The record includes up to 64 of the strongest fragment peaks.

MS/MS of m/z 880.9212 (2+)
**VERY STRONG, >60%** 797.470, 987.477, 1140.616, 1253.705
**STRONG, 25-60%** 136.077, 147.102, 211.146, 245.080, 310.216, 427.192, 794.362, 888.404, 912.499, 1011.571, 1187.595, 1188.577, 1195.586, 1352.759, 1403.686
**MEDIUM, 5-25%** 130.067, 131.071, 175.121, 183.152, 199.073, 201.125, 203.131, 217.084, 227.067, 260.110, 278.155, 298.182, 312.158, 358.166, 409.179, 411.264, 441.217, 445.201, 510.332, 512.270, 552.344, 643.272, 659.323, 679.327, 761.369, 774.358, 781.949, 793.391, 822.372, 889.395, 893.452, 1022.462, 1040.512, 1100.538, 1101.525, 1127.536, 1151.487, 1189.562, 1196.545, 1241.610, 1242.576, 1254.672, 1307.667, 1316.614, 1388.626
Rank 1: EDLSESIVNDFAYMK [99%]
Modifications: none; Molecular formula: C77H117N17O28S; Calculated mass: 1759.7975 Da; Error: +17.2 ppm; Explained intensity: 30%; Backbone bonds with an ion: 11 of 14; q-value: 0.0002; From protein: Transmembrane emp24 domain-containing protein 10 (TMED10, P49755); Residues: 155-169; Observed mass: 1759.828 Da; Specificity: one end was not made by the enzyme; Residues whose order the peaks leave open: E1-D2, F11-A12, M14-K15
Fragment matches: 136.077 (Imm-Y), 217.084 (a2), 227.067 (b2-H2O), 245.080 (b2), 278.155 (y2), 358.166 (b3), 427.192 (b4-H2O), 441.217 (y3), 445.201 (b4), 643.272 (b6-H2O), 659.323 (y5), 774.358 (b7), 888.404 (y7), 987.477 (b9), 1100.538 (y9), 1187.595 (y10), 1316.614 (y11), 1403.686 (y12)

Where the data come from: The sample derives from Homo sapiens. The sample: strain: HK-2; material: cells. For digestion, trypsin was used. Fragmentation by HCD; spectra measured on Q Exactive.